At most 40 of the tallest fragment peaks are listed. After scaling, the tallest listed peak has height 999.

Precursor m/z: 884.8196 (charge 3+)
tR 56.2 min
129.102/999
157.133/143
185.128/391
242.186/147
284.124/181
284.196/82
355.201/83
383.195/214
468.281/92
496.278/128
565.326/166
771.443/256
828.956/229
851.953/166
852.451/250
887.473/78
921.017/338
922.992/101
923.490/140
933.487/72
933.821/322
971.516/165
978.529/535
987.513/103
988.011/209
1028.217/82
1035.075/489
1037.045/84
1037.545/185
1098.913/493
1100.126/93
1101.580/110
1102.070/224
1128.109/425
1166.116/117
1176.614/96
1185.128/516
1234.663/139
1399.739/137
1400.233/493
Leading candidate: IAVNGELDALDALLDSSVRLLGQGGR - 90%
Precursor error: +4.8 ppm
Intensity explained: 41%
Bond coverage: 9 of 25
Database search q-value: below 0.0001
Organism: Akkermansia muciniphila
Observed mass: 2651.437 Da
Assignments: 157.133 = a2; 185.128 = b2; 284.196 = b3; 565.326 = y11(2+); 771.443 = y15(2+); 828.956 = y16(2+); 921.017 = y18(2+); 978.529 = y19(2+); 1035.075 = y20(2+); 1128.109 = y22(2+); 1176.614 = y23-NH3(2+); 1185.128 = y23(2+); 1234.663 = y24(2+)

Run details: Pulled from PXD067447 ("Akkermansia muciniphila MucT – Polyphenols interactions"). Sampled organism(s): Akkermansia muciniphila ATCC BAA-835. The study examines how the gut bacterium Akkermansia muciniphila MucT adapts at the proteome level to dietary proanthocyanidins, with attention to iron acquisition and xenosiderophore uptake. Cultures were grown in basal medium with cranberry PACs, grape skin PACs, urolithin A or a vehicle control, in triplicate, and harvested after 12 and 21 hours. Sample conditions: strain: MucT (ATCC BAA-835); material: cells; medium: basal medium; treatment: vehicle control; time: 21 h. Enzyme used for proteolysis: trypsin. Measured on Orbitrap Exploris 480 (HCD).